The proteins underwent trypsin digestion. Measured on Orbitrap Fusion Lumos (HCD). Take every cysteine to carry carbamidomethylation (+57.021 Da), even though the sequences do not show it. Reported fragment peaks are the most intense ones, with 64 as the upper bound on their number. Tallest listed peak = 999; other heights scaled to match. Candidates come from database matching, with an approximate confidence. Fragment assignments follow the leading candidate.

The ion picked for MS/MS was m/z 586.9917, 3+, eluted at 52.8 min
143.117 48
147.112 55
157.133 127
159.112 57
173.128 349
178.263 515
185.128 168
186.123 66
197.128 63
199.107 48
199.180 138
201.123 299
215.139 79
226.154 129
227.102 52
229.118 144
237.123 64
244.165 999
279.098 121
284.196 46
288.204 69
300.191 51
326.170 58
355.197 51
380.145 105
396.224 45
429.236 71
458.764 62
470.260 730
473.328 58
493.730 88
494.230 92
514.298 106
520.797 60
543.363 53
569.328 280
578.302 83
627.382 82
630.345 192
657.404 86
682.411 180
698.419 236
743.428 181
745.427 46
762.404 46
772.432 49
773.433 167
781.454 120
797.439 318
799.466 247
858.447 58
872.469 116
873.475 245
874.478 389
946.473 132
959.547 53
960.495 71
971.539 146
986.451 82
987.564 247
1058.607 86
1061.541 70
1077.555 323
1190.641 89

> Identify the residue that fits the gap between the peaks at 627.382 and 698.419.
The gap equals 71.037 and corresponds to alanine (A), which has a residue mass of 71.037.

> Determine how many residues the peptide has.
16 residues long.

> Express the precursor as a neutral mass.
In daltons, 1757.953, from (m/z − 1.00728) × 3.

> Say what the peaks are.
ion	m/z
y1 +K	147.112
y2 +P	244.165
y4 +PE	470.260
y5 +V	569.328
y6 +L	682.411
y7 +D	797.439
y8 +Y	960.495
y9 +T	1061.541
b2 +KG	186.123
b5 +INT	514.298
b6 +L	627.382
b7 +A	698.419
b8 +T	799.466
b10 +YD	1077.555
b11 +L	1190.641
y2-H2O	226.154
y3-H2O	355.197
b4-NH3	396.224
b8-H2O	781.454
VP internal	197.128
PE-CO internal	199.107
DL-CO internal	201.123
TL internal	215.139
PE internal	227.102
DL internal	229.118
YD internal	279.098
VPE internal	326.170
TYD internal	380.145

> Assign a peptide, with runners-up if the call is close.
#1 KGINTLATYDLVPEPK, probability 0.99
Looks chimeric with: IALTDNALIAR [z=2] - b2 185.128, y5 543.363, y6 657.404, y7 772.432, y8 873.475